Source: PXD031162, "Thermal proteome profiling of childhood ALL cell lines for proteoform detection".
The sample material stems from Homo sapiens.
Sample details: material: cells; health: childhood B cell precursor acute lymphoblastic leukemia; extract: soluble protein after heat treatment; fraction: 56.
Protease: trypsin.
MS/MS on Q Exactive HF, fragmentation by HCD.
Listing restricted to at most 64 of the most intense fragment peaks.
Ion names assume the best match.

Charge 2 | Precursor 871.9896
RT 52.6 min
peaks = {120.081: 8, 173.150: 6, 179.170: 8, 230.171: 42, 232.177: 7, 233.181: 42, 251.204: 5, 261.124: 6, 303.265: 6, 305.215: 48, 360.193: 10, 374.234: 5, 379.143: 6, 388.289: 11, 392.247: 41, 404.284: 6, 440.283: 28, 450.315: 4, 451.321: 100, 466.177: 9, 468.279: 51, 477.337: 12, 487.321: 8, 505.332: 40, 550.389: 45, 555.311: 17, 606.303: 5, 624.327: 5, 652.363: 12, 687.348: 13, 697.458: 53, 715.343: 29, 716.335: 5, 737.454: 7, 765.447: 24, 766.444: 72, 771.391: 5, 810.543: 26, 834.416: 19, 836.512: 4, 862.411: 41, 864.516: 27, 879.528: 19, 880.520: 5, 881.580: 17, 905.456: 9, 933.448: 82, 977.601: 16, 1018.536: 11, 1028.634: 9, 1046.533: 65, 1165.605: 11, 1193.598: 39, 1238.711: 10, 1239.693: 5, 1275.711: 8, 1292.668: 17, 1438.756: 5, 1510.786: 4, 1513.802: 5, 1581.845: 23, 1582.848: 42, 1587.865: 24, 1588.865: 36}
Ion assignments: 451.321 y1 +K(+304.21), 550.389 y2 +V, 697.458 y3 +F, 810.543 y4 +L, 881.580 y5 +A, 1275.711 y8 +SC(+57.02)F, 468.279 b1 +(+304.21)-Y, 555.311 b2 +S, 715.343 b3 +C(+57.02), 862.411 b4 +F, 933.448 b5 +A, 1046.533 b6 +L, 1193.598 b7 +F, 1292.668 b8 +V, 440.283 a1, 687.348 a3, 834.416 a4, 905.456 a5, 1018.536 a6, 1165.605 a7, 379.143 int(C(+57.02)FA), 466.177 int(SC(+57.02)FA), 120.081 imm. F, 305.215 whole tag
ID: (+304.21)-YSC(+57.02)FALFVK(+304.21) - probable
Modifications: a TMTpro tag on the N-terminus, carbamidomethylation on C3 and a TMTpro tag on K9; Formula: C71[13C]14H129N13[15N]4O19S; Precursor error: -4.4 ppm; Bond coverage: 8 of 8; From protein: DNA-dependent protein kinase catalytic subunit (PRKDC, P78527); Residues: 701-709; Taxon: Homo sapiens; Measured neutral mass: 1741.965 Da